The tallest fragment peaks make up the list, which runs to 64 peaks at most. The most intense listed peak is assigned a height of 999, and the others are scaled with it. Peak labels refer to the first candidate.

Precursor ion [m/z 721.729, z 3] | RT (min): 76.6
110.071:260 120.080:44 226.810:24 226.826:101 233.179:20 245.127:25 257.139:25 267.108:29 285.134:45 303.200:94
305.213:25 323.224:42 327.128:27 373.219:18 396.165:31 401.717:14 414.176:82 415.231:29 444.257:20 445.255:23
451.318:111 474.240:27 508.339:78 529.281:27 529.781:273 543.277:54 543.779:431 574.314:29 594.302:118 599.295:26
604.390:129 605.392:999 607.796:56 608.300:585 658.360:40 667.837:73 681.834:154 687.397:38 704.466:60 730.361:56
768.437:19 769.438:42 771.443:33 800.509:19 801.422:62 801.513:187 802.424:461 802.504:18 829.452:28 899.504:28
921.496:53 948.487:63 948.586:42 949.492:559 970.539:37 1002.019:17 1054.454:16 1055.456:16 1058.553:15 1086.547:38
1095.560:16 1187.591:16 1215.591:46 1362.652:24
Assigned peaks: 451.318 y1; 508.339 y2; 605.392 y3; 303.200 y3^2; 704.466 y4; 801.513 y5; 948.586 y6; 574.314 b3; 687.397 b4; 802.424 b5; 949.492 b6; 1086.547 b7; 543.779 b7^2; 1215.591 b8; 608.300 b8^2; 1362.652 b9; 681.834 b9^2; 730.361 b10^2; 599.295 b8-H2O^2; 921.496 a6; 1058.553 a7; 1187.591 a8; 245.127 int. FP; 257.139 int. FH-CO; 267.108 int. HE; 285.134 int. FH; 396.165 int. FHE-H2O; 414.176 int. FHE; 110.071 immonium H; 120.080 immonium F; 305.213 whole tag
Putative IDs:
  [TMTpro]-Q[Ammonia-loss]SALDFHEFPVPGK[TMTpro], probability 70%
  another sequence or form, probability 30%

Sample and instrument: Enzymatic digestion was performed using trypsin. MS used: Orbitrap Fusion Lumos.